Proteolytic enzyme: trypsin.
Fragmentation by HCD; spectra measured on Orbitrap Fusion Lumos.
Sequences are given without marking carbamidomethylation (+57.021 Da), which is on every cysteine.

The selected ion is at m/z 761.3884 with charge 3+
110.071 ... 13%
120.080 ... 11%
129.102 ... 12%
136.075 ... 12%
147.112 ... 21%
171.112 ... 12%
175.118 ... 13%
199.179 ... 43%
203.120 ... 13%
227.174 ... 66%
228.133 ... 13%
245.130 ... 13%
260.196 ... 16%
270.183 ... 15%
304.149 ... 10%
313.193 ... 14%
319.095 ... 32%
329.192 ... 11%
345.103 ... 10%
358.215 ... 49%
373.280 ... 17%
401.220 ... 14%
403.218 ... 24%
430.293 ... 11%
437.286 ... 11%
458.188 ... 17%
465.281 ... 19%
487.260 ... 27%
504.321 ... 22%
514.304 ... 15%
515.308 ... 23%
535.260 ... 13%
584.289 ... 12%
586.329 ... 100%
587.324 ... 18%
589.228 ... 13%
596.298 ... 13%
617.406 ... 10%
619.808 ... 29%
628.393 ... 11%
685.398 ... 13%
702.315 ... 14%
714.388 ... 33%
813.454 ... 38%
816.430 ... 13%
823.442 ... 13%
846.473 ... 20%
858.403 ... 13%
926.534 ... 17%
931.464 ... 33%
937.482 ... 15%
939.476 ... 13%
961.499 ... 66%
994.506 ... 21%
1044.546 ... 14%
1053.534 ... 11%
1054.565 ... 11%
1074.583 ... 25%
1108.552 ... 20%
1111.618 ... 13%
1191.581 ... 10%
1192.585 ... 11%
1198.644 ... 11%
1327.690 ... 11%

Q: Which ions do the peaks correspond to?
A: y1 +R at 175.12, y3 +PG at 329.19, y5 +GT at 487.26, y6 +V at 586.33, y7 +V at 685.40, y8 +M at 816.43, y9 +D at 931.46, y10 +I at 1044.55, b9 at 1053.53, b10^2 +N at 584.29, b11^2 +A at 619.81

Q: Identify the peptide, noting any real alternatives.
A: IRPQEDSLNNAIDMVVGTPGR
Assignment confidence: confident
Competing matches: none found
Probable co-eluting peptide: IITHPNFNGNTLDNDIMLIK, 3+, precursor 761.73. Ions: y1 at 147.11, b2 at 227.17, y2 at 260.20, y3 at 373.28, b4 at 465.28, y4 at 504.32, y5 at 617.41, b7 at 823.44, y7 at 846.47, b8 at 937.48, y8 at 961.50, b9 at 994.51, y9 at 1074.58, b10 at 1108.55